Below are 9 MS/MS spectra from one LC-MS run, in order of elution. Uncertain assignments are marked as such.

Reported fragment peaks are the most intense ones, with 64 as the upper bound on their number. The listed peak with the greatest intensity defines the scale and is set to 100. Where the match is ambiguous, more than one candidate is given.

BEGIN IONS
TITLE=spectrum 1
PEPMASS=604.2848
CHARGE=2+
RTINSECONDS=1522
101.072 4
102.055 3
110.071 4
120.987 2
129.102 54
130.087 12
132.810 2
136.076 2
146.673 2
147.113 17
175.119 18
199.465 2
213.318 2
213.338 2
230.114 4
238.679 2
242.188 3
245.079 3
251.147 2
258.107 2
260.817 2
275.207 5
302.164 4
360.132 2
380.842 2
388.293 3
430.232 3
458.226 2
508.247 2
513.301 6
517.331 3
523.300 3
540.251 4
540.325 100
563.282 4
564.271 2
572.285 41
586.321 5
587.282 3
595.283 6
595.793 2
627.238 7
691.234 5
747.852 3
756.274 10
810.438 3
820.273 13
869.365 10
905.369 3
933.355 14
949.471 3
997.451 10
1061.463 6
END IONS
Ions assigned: y1 +K (147.113), y2 +K (275.207), y3 +L (388.293), y4 +E (517.331), b5 (691.234), b6 +E (820.273), b7 +L (933.355), b8 +K (1061.463), y1-H2O (129.102), y1-NH3 (130.087), b5-CH4SO (627.238), b6-CH4SO (756.274), b7-CH4SO (869.365), b8-CH4SO (997.451), a7 (905.369), parent-CH4SO 2+ (572.285), parent-H2O 2+ (595.283), Imm-E (102.055)
Proposed sequence: [+27.9949]-ERDM[+15.9949]DELKK
Posterior probability: 40%
Next best: none close

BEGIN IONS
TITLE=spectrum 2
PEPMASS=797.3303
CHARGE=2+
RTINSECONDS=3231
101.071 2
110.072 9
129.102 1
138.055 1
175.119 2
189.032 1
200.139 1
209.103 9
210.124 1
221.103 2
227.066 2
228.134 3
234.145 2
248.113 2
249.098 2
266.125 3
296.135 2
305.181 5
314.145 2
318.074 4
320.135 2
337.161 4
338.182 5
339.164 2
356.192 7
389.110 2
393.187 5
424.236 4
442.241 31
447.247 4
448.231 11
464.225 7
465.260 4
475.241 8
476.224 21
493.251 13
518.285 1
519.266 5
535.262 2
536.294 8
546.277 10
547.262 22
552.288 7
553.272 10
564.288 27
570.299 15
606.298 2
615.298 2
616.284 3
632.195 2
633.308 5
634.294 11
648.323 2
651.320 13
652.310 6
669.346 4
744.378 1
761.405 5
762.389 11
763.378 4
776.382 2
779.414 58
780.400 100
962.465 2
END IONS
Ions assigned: y1 +R (175.119), y5 (648.323), y6 +Q (776.382), y7 +W (962.465), b1 +[+27.9949]-C[+57.0215] (189.032), b2 +E (318.074), b3 +A (389.110), b5 +NE (632.195), Imm-Q (101.071)
Proposed sequence: [+27.9949]-C[+57.0215]EANEWQC[+57.0215]ANKR
Posterior probability: 40%
Next best: none close

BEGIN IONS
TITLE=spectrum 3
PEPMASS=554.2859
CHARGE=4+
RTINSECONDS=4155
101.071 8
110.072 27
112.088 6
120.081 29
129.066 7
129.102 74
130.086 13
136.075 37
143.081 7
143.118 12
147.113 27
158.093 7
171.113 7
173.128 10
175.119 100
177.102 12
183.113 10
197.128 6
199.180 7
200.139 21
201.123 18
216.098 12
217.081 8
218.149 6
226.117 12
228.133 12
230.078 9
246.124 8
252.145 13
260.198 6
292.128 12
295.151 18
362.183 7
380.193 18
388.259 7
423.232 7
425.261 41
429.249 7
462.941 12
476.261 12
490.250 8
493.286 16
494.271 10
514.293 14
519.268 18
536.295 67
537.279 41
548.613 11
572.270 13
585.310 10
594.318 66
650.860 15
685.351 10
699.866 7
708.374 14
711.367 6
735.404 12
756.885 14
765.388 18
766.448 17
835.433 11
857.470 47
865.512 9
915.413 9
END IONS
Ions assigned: y1 +K (147.113), y2 +L (260.198), y3 +Q (388.259), y4 2+ +D (252.145), y7 +PEK (857.470), y8 2+ +K (493.286), y10 2+ +SD (594.318), y11 2+ +I (650.860), y12 2+ +D (708.374), y13 2+ +N (765.388), b2 +NL (228.133), b6 (572.270), b7 +L (685.351), y1-H2O (129.102), y1-NH3 (130.086), y10-H2O 2+ (585.310), y12-NH3 2+ (699.866), y13-NH3 2+ (756.885), b4-H2O (380.193), a2 (200.139), int PEKDQL (711.367), Imm-Q (101.071)
Proposed sequence: NLT[-18.0106]SSSLNDISDKPEKDQLK
Posterior probability: 50%
Next best: NLTS[-18.0106]SSLNDISDKPEKDQLK - 25%; NLTSS[-18.0106]SLNDISDKPEKDQLK - 5%; NLTSSS[-18.0106]LNDISDKPEKDQLK - 5%
The doubt is over which residue is modified.

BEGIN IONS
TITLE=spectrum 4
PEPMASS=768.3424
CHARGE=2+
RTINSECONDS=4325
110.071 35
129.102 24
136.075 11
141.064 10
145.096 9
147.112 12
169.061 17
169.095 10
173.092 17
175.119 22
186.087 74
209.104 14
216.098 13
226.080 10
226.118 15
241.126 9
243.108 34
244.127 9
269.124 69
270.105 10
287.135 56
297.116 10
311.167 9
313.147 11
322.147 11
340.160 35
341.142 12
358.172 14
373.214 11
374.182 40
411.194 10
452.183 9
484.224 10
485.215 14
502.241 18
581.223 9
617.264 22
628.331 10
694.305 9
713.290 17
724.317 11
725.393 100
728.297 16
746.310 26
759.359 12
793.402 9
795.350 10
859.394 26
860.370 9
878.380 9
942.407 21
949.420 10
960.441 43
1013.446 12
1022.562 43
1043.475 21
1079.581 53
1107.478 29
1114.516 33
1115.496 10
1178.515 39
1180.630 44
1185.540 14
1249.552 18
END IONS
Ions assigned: y3 +HAF (374.182), y4 +Q (502.241), y5 +N[+0.9840] (617.264), y6 +E (746.310), y7 +L (859.394), y8 +T (960.441), y9 +M[+15.9949] (1107.478), y10 +A (1178.515), y11 +A (1249.552), b2 +AN (186.087), b3 +T (287.135), b4 +A (358.172), y4-NH3 (485.215), y6-H2O (728.297), y9-CH4SO (1043.475), y10-CH4SO (1114.516), y13-NH3 2+ (724.317), b2-NH3 (169.061), b3-H2O (269.124), b3-NH3 (270.105), b4-H2O (340.160), b4-NH3 (341.142), b5-H2O (411.194), int TA-CO (145.096), int TA (173.092), int HA (209.104), int NT (216.098), int TAA-H2O (226.118), int TAA (244.127), Imm-H (110.071)
Proposed sequence: ANTAAM[+15.9949]TLEN[+0.9840]QHAF
Posterior probability: 98%
Next best: none close

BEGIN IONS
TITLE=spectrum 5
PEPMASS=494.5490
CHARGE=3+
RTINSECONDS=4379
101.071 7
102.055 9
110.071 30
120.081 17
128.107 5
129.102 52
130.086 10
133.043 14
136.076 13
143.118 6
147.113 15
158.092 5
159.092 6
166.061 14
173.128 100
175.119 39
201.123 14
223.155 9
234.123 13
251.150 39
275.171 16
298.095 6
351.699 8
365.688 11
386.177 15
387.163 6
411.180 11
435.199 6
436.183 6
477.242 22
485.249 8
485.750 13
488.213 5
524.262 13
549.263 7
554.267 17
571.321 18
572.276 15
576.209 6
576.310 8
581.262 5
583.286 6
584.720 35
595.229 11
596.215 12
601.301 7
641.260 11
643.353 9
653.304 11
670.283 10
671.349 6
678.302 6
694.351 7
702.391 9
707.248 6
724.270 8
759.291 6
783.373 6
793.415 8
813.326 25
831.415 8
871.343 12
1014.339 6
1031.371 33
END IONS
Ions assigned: y1 +K (147.113), y3 +GA (275.171), y4 +C[+57.0215] (435.199), y5 +C[+57.0215] (595.229), y6 +Q[+0.9840] (724.270), y7 +F (871.343), y8 +C[+57.0215] (1031.371), y9 2+ +H (584.720), y10 2+ +L (641.260), b2 +SL (201.123), y1-H2O (129.102), y1-NH3 (130.086), y6-NH3 (707.248), y8-NH3 (1014.339), y9-NH3 2+ (576.209), a2 (173.128), int LHC[+57.0215] (411.180), int LLHC[+57.0215] (524.262), Imm-H (110.071), Imm-F (120.081), Imm-C(cam) (133.043)
Proposed sequence: SLLHC[+57.0215]FQ[+0.9840]C[+57.0215]C[+57.0215]GAK
Posterior probability: 98%
Next best: none close

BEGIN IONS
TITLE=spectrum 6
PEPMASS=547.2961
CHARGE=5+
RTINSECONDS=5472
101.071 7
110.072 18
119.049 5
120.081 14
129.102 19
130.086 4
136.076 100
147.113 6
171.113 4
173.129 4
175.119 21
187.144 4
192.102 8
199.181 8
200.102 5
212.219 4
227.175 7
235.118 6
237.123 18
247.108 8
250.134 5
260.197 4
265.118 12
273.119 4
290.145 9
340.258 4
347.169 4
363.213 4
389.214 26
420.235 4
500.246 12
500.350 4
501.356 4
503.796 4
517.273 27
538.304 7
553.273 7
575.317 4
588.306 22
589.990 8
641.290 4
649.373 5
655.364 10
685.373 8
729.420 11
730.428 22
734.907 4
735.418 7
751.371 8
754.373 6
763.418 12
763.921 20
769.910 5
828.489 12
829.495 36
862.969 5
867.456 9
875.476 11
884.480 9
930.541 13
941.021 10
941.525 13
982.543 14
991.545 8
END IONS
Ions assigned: y1 +R (175.119), y2 +D (290.145), y3 +V (389.214), y4 +Q (517.273), y5 +A (588.306), y6 +Y (751.371), b5 (649.373), b8 2+ +PFL (503.796), b14 2+ (884.480), b14 3+ (589.990), b15 2+ +L (941.021), b16 2+ +T (991.545), y2-NH3 (273.119), y4-NH3 (500.246), y4-H2O 2+ (250.134), b16-H2O 2+ (982.543), int LL-CO (199.181), int AQ (200.102), int LL (227.175), int TY-CO (237.123), int TY-H2O (247.108), int TY (265.118), int PH[+57.0215]K (420.235), Imm-Q (101.071), Imm-H (110.072), Imm-F (120.081), Imm-Y (136.076), b15 2+ 13C (941.525)
Proposed sequence: KTPH[+57.0215]KPFLLFRDETLTYAQVDR
Posterior probability: 20%
Next best: KTPHK[+57.0215]PFLLFRDETLTYAQVDR - 15%
The doubt is over which residue is modified.

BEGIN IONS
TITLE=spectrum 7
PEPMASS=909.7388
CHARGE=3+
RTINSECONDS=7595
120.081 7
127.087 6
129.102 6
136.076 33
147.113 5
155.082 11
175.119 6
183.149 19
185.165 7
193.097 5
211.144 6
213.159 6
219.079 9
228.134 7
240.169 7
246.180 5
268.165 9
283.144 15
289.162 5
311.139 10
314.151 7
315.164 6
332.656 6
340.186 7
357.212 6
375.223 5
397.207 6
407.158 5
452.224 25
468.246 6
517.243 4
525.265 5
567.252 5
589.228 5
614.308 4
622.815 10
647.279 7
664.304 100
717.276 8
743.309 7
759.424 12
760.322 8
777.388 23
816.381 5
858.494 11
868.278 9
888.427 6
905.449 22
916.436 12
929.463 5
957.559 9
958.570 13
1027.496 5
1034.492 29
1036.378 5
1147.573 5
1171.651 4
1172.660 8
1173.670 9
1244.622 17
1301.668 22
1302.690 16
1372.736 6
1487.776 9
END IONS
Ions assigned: y1 +R (175.119), y2 +N (289.162), y3 +Y (452.224), y4 +D (567.252), y5 +P (664.304), y5 2+ (332.656), y6 +L (777.388), y7 +Q (905.449), y8 +E (1034.492), y9 +I (1147.573), y10 +P (1244.622), y10 2+ (622.815), b2 +YF (311.139), b4 +YD (589.228), b6 +QC[+47.9847] (868.278), b8 +PA (1036.378), y5-NH3 (647.279), y7-NH3 (888.427), y10-NH3 2+ (614.308), a2 (283.144), int GP-CO (127.087), int GP (155.082), int PI-CO (183.149), int PI (211.144), int VAG (228.134), int PAV (268.165), int PIE (340.186), int GPIE (397.207), int YDQ (407.158), int PIEQ (468.246), Imm-F (120.081), Imm-Y (136.076)
Proposed sequence: YFYDQC[+47.9847]PAVAGYGPIEQLPDYNR
Posterior probability: 90%
Next best: none close

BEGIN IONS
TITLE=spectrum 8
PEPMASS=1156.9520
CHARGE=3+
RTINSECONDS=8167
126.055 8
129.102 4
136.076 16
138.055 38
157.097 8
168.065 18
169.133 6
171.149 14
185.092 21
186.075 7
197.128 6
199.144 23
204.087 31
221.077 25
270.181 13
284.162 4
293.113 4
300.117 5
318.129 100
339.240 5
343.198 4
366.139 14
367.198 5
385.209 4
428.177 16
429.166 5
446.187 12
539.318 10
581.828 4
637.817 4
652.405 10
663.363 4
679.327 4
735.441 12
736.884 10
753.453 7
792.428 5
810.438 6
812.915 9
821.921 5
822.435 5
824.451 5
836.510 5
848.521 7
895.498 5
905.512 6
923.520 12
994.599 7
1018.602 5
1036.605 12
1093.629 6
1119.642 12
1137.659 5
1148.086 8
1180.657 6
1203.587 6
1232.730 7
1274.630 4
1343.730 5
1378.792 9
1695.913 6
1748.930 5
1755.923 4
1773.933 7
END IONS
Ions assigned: y2 +SD (221.077), y3 +P (318.129), y4 +Q (446.187), y17 (1695.913), b2 +VV (199.144), b3 +A (270.181), b10 (1093.629), b11 +S (1180.657), b12 +Y (1343.730), b13 2+ +E (736.884), b16 +TSI (1773.933), y3-H2O (300.117), y4-H2O (428.177), y4-NH3 (429.166), b11-H2O 2+ (581.828), b12-H2O 2+ (663.363), b15-H2O 2+ (821.921), b16-H2O (1755.923), a2 (171.149), int PS-CO (157.097), int PV-CO (169.133), int PS (185.092), int PV (197.128), int PVS (284.162), int YE (293.113), int PLK (339.240), int TIQ (343.198), int PVST (385.209), int PAGSLL (539.318), Imm-Y (136.076)
Proposed sequence: VVAPLKLDQESYETSIPVSTPAGSLLLTIQPSD
Posterior probability: 90%
Next best: none close

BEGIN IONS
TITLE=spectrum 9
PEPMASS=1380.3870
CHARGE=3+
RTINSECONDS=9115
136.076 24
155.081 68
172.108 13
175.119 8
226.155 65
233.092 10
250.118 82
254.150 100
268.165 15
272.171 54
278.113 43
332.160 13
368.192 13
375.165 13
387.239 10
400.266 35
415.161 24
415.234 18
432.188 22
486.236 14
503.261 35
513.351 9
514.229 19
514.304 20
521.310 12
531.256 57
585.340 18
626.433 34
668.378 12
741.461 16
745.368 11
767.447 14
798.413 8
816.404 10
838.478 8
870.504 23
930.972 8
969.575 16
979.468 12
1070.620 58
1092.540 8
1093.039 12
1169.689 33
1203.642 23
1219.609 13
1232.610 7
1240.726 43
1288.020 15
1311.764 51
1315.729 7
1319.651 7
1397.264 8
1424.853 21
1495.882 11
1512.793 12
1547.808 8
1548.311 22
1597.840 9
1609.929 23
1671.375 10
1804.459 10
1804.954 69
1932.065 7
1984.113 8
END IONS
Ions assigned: y1 +R (175.119), y2 +P (272.171), y3 +K (400.266), y4 +I (513.351), y5 +L (626.433), y6 +D (741.461), y7 +E (870.504), y8 +V (969.575), y9 +T (1070.620), y10 +V (1169.689), y11 +A (1240.726), y12 +A (1311.764), y13 +L (1424.853), y14 +A (1495.882), y29 2+ (1512.793), y30 2+ +A (1548.311), y31 2+ +V (1597.840), y32 2+ +F (1671.375), y35 2+ +PGL (1804.954), y38 3+ +PGV (1288.020), b2 +NY (278.113), b3 +P (375.165), b4 +G (432.188), b5 +V (531.256), b8 +PGL (798.413), b4-NH3 (415.161), b5-NH3 (514.229), a2 (250.118), a5 (503.261), int PG (155.081), int KP (226.155), int PGV (254.150), int PGL (268.165), int PGLF (415.234), int PGLFV (514.304), int PGVPGL (521.310), int PGLFVA (585.340), Imm-Y (136.076)
Proposed sequence: NYPGVPGLFVAC[+57.0215]AYSGTLSTVSSSIN[+0.9840]ALAAVTVEDLIKPR
Posterior probability: 80%
Next best: NYPGVPGLFVAC[+57.0215]AYSGTLSTVSSSINALAAVTVEDLIKPR with an M+1 precursor - 5%
Deamidation and a 13C precursor both add about 1 Da.

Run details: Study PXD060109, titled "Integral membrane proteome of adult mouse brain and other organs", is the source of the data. Sample origin: Mus musculus. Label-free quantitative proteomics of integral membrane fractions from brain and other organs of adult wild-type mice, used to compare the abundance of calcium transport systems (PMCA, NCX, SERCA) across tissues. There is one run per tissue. Recorded for this sample: genotype: wild type; material: kidney; extract: integral membrane fraction (carbonate-extracted); time: adult. enzyme=trypsin.